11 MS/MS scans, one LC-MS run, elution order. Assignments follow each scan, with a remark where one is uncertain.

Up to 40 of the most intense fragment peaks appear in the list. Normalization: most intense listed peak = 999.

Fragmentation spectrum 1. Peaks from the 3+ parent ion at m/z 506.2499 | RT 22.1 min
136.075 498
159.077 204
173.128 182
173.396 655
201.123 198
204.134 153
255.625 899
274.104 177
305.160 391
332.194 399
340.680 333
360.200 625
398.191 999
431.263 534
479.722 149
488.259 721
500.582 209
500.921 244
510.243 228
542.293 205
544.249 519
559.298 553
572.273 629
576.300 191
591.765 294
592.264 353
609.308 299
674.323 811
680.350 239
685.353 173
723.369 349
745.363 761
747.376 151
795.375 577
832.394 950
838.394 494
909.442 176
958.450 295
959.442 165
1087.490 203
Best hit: VTEQNISADAQANR
How sure: firm, 99%
Calculated monoisotopic mass: 1515.7277 Da | Error: +0.1 ppm | Share of listed intensity explained: 38%
Peak identities:
136.075 498 [?]
159.077 204 [?]
173.128 182 [a2]
173.396 655 [?]
201.123 198 [b2]
204.134 153 [?]
255.625 899 [?]
274.104 177 [internal SAD]
305.160 391 [?]
332.194 399 [?]
340.680 333 [?]
360.200 625 [y3]
398.191 999 [?]
431.263 534 [?]
479.722 149 [?]
488.259 721 [y4]
500.582 209 [?]
500.921 244 [?]
510.243 228 [?]
542.293 205 [?]
544.249 519 [?]
559.298 553 [y5]
572.273 629 [b5]
576.300 191 [?]
591.765 294 [?]
592.264 353 [?]
609.308 299 [?]
674.323 811 [y6]
680.350 239 [?]
685.353 173 [b6]
723.369 349 [?]
745.363 761 [y7]
747.376 151 [?]
795.375 577 [?]
832.394 950 [y8]
838.394 494 [?]
909.442 176 [?]
958.450 295 [b9]
959.442 165 [?]
1087.490 203 [?]

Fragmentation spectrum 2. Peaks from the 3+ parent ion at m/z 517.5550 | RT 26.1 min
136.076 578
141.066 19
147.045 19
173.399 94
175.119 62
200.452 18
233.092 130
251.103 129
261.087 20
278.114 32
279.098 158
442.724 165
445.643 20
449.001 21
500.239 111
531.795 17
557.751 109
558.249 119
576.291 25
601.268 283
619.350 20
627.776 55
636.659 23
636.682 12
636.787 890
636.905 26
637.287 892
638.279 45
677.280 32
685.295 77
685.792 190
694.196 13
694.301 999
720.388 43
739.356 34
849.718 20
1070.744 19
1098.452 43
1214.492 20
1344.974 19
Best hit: unknown

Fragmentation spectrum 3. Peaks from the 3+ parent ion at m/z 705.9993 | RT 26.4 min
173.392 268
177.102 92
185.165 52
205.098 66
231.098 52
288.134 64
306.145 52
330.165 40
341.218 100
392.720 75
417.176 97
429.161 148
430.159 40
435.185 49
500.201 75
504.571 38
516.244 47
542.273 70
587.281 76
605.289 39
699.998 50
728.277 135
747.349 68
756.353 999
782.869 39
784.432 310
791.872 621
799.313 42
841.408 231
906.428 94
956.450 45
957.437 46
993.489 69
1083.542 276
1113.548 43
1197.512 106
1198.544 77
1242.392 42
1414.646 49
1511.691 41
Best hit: GFTEVAPTDDPSDPEGTKPR
How sure: good, 90%
Calculated monoisotopic mass: 2114.9756 Da | Error: +0.2 ppm | Share of listed intensity explained: 75%
Peak identities:
173.392 268 [?]
177.102 92 [a2]
185.165 52 [?]
205.098 66 [b2]
231.098 52 [internal TE]
288.134 64 [b3-H2O]
306.145 52 [b3]
330.165 40 [internal TEV]
341.218 100 [?]
392.720 75 [y7²⁺]
417.176 97 [b4-H2O]
429.161 148 [internal PTDD]
430.159 40 [?]
435.185 49 [b4]
500.201 75 [?]
504.571 38 [?]
516.244 47 [b5-H2O]
542.273 70 [y10²⁺]
587.281 76 [b6-H2O]
605.289 39 [b6]
699.998 50 [precursor-H2O³⁺]
728.277 135 [?]
747.349 68 [y14-H2O²⁺]
756.353 999 [y14²⁺]
782.869 39 [y15-H2O²⁺]
784.432 310 [y7]
791.872 621 [y15²⁺]
799.313 42 [?]
841.408 231 [y16²⁺]
906.428 94 [?]
956.450 45 [y18²⁺]
957.437 46 [?]
993.489 69 [?]
1083.542 276 [y10]
1113.548 43 [?]
1197.512 106 [?]
1198.544 77 [?]
1242.392 42 [?]
1414.646 49 [y13]
1511.691 41 [y14]

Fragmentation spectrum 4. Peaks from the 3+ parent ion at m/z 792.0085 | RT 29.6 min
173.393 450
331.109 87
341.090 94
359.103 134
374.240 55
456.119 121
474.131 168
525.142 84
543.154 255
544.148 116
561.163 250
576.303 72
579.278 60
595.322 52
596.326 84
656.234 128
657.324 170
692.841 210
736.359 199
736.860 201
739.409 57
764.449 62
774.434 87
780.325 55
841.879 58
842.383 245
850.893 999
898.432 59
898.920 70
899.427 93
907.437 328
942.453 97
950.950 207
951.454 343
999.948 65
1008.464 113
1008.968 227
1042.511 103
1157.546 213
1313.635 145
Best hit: C(cam)N(-nh3)TDSIDNSAGVDTSDHEVNIK
How sure: fair, 75%
Other candidates: none of these (speculative, 25%)
Peak identities:
173.393 450 [?]
331.109 87 [a3]
341.090 94 [b3-H2O]
359.103 134 [b3]
374.240 55 [y3]
456.119 121 [b4-H2O]
474.131 168 [b4]
525.142 84 [?]
543.154 255 [b5-H2O]
544.148 116 [?]
561.163 250 [b5]
576.303 72 [?]
579.278 60 [y10²⁺]
595.322 52 [?]
596.326 84 [?]
656.234 128 [b6-H2O]
657.324 170 [y12²⁺]
692.841 210 [y13²⁺]
736.359 199 [y14²⁺]
736.860 201 [y14²⁺ 13C]
739.409 57 [y6]
764.449 62 [?]
774.434 87 [?]
780.325 55 [?]
841.879 58 [y16-H2O²⁺]
842.383 245 [y16-NH3²⁺]
850.893 999 [y16²⁺]
898.432 59 [y17-H2O²⁺]
898.920 70 [y17-NH3²⁺]
899.427 93 [y17-NH3²⁺ 13C]
907.437 328 [y17²⁺]
942.453 97 [?]
950.950 207 [y18²⁺]
951.454 343 [y18²⁺ 13C]
999.948 65 [y19-NH3²⁺]
1008.464 113 [y19²⁺]
1008.968 227 [y19²⁺ 13C]
1042.511 103 [y9]
1157.546 213 [y10]
1313.635 145 [y12]

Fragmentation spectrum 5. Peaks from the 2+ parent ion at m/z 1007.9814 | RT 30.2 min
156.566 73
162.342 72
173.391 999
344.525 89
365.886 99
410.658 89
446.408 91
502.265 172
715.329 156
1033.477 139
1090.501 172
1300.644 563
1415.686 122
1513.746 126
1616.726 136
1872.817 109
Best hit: IDAVNSDPLGTTEAEPETR
How sure: good, 90%
Calculated monoisotopic mass: 2013.9491 Da | Error: -0.4 ppm | Share of listed intensity explained: 46%
Peak identities:
156.566 73 [?]
162.342 72 [?]
173.391 999 [?]
344.525 89 [?]
365.886 99 [?]
410.658 89 [?]
446.408 91 [?]
502.265 172 [y4]
715.329 156 [b7]
1033.477 139 [y9]
1090.501 172 [y10]
1300.644 563 [y12]
1415.686 122 [y13]
1513.746 126 [?]
1616.726 136 [y15]
1872.817 109 [?]

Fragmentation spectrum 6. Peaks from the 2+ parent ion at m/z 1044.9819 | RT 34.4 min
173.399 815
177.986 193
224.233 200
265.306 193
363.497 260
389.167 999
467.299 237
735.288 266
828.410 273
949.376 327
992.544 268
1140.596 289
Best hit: LAAGASVEEAAAVADEGTSPSAD
How sure: tentative, 60%
Other candidates: none of these (tentative, 40%)
Peak identities:
173.399 815 [?]
177.986 193 [?]
224.233 200 [?]
265.306 193 [?]
363.497 260 [?]
389.167 999 [y4]
467.299 237 [?]
735.288 266 [?]
828.410 273 [b9]
949.376 327 [y10]
992.544 268 [?]
1140.596 289 [b13]

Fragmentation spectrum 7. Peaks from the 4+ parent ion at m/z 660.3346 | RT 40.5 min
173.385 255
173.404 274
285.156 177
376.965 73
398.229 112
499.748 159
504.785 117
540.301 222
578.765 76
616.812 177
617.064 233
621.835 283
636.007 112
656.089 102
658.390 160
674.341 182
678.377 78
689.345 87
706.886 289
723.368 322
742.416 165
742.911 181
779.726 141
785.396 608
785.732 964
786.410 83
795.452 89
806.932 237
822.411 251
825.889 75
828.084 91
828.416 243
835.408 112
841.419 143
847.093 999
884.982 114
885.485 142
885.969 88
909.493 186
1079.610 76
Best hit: VGQWFDHGVEAGLYAVNHGGGVLGAK
How sure: firm, 99%
Calculated monoisotopic mass: 2637.3088 Da | Error: +0.2 ppm | Share of listed intensity explained: 74%
Peak identities:
173.385 255 [?]
173.404 274 [?]
285.156 177 [b3]
376.965 73 [?]
398.229 112 [y9²⁺]
499.748 159 [?]
504.785 117 [y11²⁺]
540.301 222 [y12²⁺]
578.765 76 [?]
616.812 177 [?]
617.064 233 [?]
621.835 283 [y13²⁺]
636.007 112 [y20³⁺]
656.089 102 [precursor-NH3⁴⁺]
658.390 160 [y8]
674.341 182 [y21³⁺]
678.377 78 [y14²⁺]
689.345 87 [?]
706.886 289 [y15²⁺]
723.368 322 [y22³⁺]
742.416 165 [y16²⁺]
742.911 181 [y16²⁺ 13C]
779.726 141 [?]
785.396 608 [y23³⁺]
785.732 964 [y23³⁺ 13C]
786.410 83 [?]
795.452 89 [y9]
806.932 237 [y17²⁺]
822.411 251 [?]
825.889 75 [?]
828.084 91 [y24³⁺]
828.416 243 [y24³⁺ 13C]
835.408 112 [?]
841.419 143 [?]
847.093 999 [y25³⁺]
884.982 114 [y19²⁺]
885.485 142 [y19²⁺ 13C]
885.969 88 [?]
909.493 186 [y10]
1079.610 76 [y12]

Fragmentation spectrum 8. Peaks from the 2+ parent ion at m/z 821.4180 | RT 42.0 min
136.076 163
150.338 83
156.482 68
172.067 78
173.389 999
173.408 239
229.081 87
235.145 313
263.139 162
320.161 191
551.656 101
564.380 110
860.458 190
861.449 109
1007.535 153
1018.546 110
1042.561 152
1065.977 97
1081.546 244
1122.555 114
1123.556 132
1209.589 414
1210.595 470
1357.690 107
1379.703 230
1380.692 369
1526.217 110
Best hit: YVGLSN(deam)FTGWQLQK
How sure: good, 85%
Other candidates: none of these (speculative, 15%)
Calculated monoisotopic mass: 1640.8199 Da | Error: +1.0 ppm | Share of listed intensity explained: 45%
Peak identities:
136.076 163 [imm(Y)]
150.338 83 [?]
156.482 68 [?]
172.067 78 [?]
173.389 999 [?]
173.408 239 [?]
229.081 87 [?]
235.145 313 [a2]
263.139 162 [b2]
320.161 191 [b3]
551.656 101 [?]
564.380 110 [?]
860.458 190 [y7]
861.449 109 [?]
1007.535 153 [y8]
1018.546 110 [?]
1042.561 152 [?]
1065.977 97 [?]
1081.546 244 [?]
1122.555 114 [y9]
1123.556 132 [y9 13C]
1209.589 414 [y10]
1210.595 470 [y10 13C]
1357.690 107 [?]
1379.703 230 [y12]
1380.692 369 [?]
1526.217 110 [?]

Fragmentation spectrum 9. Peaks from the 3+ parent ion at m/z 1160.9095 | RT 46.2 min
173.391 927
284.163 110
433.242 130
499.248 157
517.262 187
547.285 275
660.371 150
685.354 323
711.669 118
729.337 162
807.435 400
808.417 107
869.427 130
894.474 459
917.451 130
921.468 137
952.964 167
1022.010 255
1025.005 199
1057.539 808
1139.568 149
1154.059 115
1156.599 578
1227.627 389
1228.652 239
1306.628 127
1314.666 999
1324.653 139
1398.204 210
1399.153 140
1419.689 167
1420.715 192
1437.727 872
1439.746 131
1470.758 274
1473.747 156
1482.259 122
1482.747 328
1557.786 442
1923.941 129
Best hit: TSLSQPAPSPTAAN(deam)LPDTTASGVSAVYSFLNSQAK selected as M+1
How sure: good, 90%
Calculated monoisotopic mass: 3478.7104 Da | Share of listed intensity explained: 73%
Peak identities:
173.391 927 [?]
284.163 110 [b3-H2O]
433.242 130 [y4]
499.248 157 [b5-H2O]
517.262 187 [b5]
547.285 275 [y5]
660.371 150 [y6]
685.354 323 [b7]
711.669 118 [?]
729.337 162 [?]
807.435 400 [y7]
808.417 107 [?]
869.427 130 [b9]
894.474 459 [y8]
917.451 130 [?]
921.468 137 [?]
952.964 167 [?]
1022.010 255 [y20²⁺]
1025.005 199 [?]
1057.539 808 [y9]
1139.568 149 [y10-NH3]
1154.059 115 [?]
1156.599 578 [y10]
1227.627 389 [y11]
1228.652 239 [?]
1306.628 127 [b14-H2O]
1314.666 999 [y12]
1324.653 139 [b14]
1398.204 210 [y28²⁺]
1399.153 140 [?]
1419.689 167 [b15-H2O]
1420.715 192 [b15-NH3]
1437.727 872 [b15]
1439.746 131 [?]
1470.758 274 [y14]
1473.747 156 [y30-NH3²⁺]
1482.259 122 [y30²⁺]
1482.747 328 [?]
1557.786 442 [y15]
1923.941 129 [?]

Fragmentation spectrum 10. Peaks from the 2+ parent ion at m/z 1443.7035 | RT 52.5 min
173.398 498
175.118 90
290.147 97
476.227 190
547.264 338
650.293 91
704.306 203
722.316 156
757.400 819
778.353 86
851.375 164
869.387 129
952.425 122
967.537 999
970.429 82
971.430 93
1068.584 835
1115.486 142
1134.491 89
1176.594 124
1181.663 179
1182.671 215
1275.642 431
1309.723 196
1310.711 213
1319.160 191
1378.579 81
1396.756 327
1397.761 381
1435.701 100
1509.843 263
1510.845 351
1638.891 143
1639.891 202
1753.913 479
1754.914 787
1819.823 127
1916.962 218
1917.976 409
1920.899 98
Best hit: SYSPTWFTYN(deam)ELSQITPLPIAWDR
How sure: fair, 75%
Other candidates: SYSPTWFTYNELSQ(deam)ITPLPIAWDR (speculative, 20%)
Peak identities, taking the likeliest candidate:
173.398 498 [?]
175.118 90 [y1]
290.147 97 [y2]
476.227 190 [y3]
547.264 338 [y4]
650.293 91 [?]
704.306 203 [b6-H2O]
722.316 156 [b6]
757.400 819 [y6]
778.353 86 [?]
851.375 164 [b7-H2O]
869.387 129 [b7]
952.425 122 [b8-H2O]
967.537 999 [y8]
970.429 82 [b8]
971.430 93 [b8 13C]
1068.584 835 [y9]
1115.486 142 [b9-H2O]
1134.491 89 [?]
1176.594 124 [?]
1181.663 179 [y10]
1182.671 215 [y10 13C]
1275.642 431 [?]
1309.723 196 [y11]
1310.711 213 [?]
1319.160 191 [?]
1378.579 81 [?]
1396.756 327 [y12]
1397.761 381 [y12 13C]
1435.701 100 [?]
1509.843 263 [y13]
1510.845 351 [y13 13C]
1638.891 143 [y14]
1639.891 202 [y14 13C]
1753.913 479 [y15]
1754.914 787 [y15 13C]
1819.823 127 [?]
1916.962 218 [y16]
1917.976 409 [y16 13C]
1920.899 98 [?]

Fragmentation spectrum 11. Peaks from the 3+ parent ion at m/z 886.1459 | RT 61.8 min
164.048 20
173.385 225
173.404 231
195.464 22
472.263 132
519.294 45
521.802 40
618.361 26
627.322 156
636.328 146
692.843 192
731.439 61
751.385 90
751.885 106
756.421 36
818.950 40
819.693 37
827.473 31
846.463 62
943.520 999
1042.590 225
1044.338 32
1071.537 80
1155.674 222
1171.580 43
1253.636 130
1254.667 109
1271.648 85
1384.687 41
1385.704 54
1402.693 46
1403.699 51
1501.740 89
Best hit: TGINGLSIADEVTMVIVPDLVTAATR
How sure: good, 90%
Calculated monoisotopic mass: 2655.4153 Da | Error: +0.2 ppm | Share of listed intensity explained: 62%
Peak identities:
164.048 20 [?]
173.385 225 [?]
173.404 231 [?]
195.464 22 [?]
472.263 132 [y9²⁺]
519.294 45 [y5]
521.802 40 [y10²⁺]
618.361 26 [y6]
627.322 156 [?]
636.328 146 [?]
692.843 192 [?]
731.439 61 [y7]
751.385 90 [?]
751.885 106 [?]
756.421 36 [b8]
818.950 40 [?]
819.693 37 [?]
827.473 31 [b9]
846.463 62 [y8]
943.520 999 [y9]
1042.590 225 [y10]
1044.338 32 [?]
1071.537 80 [b11]
1155.674 222 [y11]
1171.580 43 [?]
1253.636 130 [b13-H2O]
1254.667 109 [?]
1271.648 85 [b13]
1384.687 41 [b14-H2O]
1385.704 54 [?]
1402.693 46 [b14]
1403.699 51 [b14 13C]
1501.740 89 [b15]

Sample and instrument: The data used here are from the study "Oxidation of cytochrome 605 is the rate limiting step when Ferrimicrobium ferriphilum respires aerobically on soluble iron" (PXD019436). The sample derives from Ferrimicrobium acidiphilum DSM 19497. Cells lysed in 1% SDS with sonication, reduced with TCEP, alkylated with iodoacetamide, chloroform-methanol precipitated, trypsin digested, SepPak cleaned, basic reverse phase fractionated into 12 fractions; nano C18 LC on Orbitrap Fusion, DDA HCD. Experimental condition: run type: fraction series; strain: DSM 19497; material: cells; fraction: basic reverse phase fraction 03. The peptides result from digestion with trypsin. Acquired on Orbitrap Fusion with HCD.